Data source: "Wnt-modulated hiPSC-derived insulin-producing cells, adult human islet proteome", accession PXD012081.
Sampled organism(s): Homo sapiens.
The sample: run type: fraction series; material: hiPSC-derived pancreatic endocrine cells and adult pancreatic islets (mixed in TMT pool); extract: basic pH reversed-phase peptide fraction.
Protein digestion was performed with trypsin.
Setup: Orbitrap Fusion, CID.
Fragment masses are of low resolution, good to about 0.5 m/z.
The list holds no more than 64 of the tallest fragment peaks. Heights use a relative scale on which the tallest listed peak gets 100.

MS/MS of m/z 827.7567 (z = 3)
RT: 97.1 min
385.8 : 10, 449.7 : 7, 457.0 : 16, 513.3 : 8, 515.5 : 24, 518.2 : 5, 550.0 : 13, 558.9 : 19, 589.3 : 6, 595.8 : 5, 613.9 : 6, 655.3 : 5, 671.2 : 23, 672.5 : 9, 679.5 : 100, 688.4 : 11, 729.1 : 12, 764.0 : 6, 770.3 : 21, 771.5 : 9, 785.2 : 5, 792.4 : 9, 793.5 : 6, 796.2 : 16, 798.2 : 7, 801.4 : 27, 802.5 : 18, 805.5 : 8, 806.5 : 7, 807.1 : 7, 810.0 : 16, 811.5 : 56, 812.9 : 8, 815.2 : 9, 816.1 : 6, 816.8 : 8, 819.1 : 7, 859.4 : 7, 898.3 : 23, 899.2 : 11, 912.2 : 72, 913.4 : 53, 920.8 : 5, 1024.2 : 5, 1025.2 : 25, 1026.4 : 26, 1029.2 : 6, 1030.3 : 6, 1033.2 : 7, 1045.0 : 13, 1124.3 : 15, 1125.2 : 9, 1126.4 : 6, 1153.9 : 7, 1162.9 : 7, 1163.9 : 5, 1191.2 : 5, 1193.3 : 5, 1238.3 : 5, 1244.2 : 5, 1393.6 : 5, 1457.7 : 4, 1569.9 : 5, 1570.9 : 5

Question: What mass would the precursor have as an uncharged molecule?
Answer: Neutral mass: 2480.248 Da; formula: (m/z − 1.00728) × 3.

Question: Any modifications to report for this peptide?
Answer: Yes, the peptide has a TMT 6/10/11-plex tag on the N-terminus and carbamidomethylation on C14.

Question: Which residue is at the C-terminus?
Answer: That is arginine (R).

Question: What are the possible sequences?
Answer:
  [TMT6plex]-NPTEVQMSQLVLPC[Carbamidomethyl]HTNQR (prob. 99%)

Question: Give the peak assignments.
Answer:
385.8: b5^2
457.0: y7^2
513.3: y8^2
518.2: y4
655.3: y5
671.2: b4
679.5: b10^2
729.1: b11^2
770.3: b5
771.5: b5+i
785.2: b12^2
792.4: y13^2
798.2: y6-NH3
815.2: y6
898.3: b6
899.2: b6+i
912.2: y7
1025.2: y8
1029.2: b7
1033.2: b16^2
1124.3: y9
1125.2: y9+i
1153.9: b18^2
1244.2: b9

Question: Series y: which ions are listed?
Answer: y4, y5, y6, y7, y8, y9 and y13.

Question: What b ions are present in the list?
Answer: b4, b5, b6, b7, b9, b10, b11, b12, b16 and b18.

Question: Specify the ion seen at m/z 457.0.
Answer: The m/z 457.0 peak is y7^2, meaning the last 7 residues (PCHTNQR), charge 2+.

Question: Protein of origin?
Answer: Acyl-coenzyme A thioesterase 11 (ACOT11, Q8WXI4), residues 43 to 61.